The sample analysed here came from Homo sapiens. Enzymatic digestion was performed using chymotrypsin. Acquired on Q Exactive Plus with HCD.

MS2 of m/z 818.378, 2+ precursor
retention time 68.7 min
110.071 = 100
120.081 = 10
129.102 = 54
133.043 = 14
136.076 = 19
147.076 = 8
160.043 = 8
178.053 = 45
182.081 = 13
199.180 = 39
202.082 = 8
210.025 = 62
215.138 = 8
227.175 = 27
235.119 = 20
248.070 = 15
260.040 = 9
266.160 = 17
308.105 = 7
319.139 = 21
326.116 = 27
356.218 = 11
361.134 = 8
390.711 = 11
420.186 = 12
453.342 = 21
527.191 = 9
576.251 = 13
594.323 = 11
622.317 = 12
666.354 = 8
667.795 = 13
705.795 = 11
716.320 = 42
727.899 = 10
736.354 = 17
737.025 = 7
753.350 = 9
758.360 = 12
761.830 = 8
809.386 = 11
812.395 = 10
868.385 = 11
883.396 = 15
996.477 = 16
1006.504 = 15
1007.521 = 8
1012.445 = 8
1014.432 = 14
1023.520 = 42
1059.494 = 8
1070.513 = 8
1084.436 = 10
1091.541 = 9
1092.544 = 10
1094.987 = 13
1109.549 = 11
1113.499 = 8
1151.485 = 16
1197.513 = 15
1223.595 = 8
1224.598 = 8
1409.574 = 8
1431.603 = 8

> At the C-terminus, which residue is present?
Phenylalanine, i.e. F.

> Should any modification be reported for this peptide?
Yes, carbamidomethylation on C12.

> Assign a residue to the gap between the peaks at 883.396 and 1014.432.
The distance between the peaks is 131.036, which fits the residue mass of methionine (M), 131.040.

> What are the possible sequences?
ILEEHMDKINSC[+57.0215]F
Confidence: almost certain, 99%

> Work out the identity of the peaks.
imm(H) = 110.07 | a2 = 199.18 | b2 = 227.18 | y2 = 326.12 | b8 = 996.48 | y9 = 1151.49 | y7 = 883.40 | y8 = 1014.43 | imm(C(cam)) = 133.04 | y9++ = 576.25 | b5 = 622.32 | b3 = 356.22 | b7 = 868.39 | b9 = 1109.55 | a5 = 594.32 | prec-H2O++ = 809.39 | imm(F) = 120.08 | b9-NH3 = 1092.54 | b6 = 753.35 | y4 = 527.19 | b9-H2O = 1091.54 | b10 isotope = 1224.60 | y12++ = 761.83 | b10 = 1223.60 | y11 = 1409.57 | y2-H2O = 308.11

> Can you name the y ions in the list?
y2, y4, y7, y8, y9, y11 and y12.